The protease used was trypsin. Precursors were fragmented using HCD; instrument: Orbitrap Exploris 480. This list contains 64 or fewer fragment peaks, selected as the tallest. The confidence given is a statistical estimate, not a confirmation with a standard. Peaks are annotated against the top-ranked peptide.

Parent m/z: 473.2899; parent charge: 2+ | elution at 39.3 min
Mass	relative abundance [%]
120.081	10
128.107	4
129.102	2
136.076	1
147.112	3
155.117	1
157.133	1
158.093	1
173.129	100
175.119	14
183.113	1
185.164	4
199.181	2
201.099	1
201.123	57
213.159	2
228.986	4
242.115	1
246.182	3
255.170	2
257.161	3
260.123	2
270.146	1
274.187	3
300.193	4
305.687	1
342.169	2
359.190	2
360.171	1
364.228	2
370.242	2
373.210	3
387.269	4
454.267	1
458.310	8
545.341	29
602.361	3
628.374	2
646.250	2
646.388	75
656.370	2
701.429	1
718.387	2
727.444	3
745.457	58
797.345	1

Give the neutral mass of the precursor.
Using (m/z − 1.00728) × 2, the mass is 944.565 Da.

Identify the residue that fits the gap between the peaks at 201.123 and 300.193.
The gap is 99.070, which matches valine (V), residue mass 99.068.

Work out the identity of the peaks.
175.12: y1 +R, 274.19: y2 +V, 387.27: y3 +L, 458.31: y4 +A, 545.34: y5 +S, 646.39: y6 +T, 745.46: y7 +V, 201.12: b2 +SL, 300.19: b3 +V, 158.09: y1-NH3, 257.16: y2-NH3, 370.24: y3-NH3, 628.37: y6-H2O, 727.44: y7-H2O, 364.23: y7-H2O++, 183.11: b2-H2O, 173.13: a2, 185.16: int LV-CO, 213.16: int LV, 242.12: int TSA-H2O, 260.12: int TSA, 359.19: int VTSA, 373.21: int TSAL

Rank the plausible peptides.
1) SLVTSALVR [0.99]

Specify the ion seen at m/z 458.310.
The peak at m/z 458.310 belongs to y4, i.e. the last 4 residues (ALVR), charge 1+.

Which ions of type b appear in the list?
b2 and b3.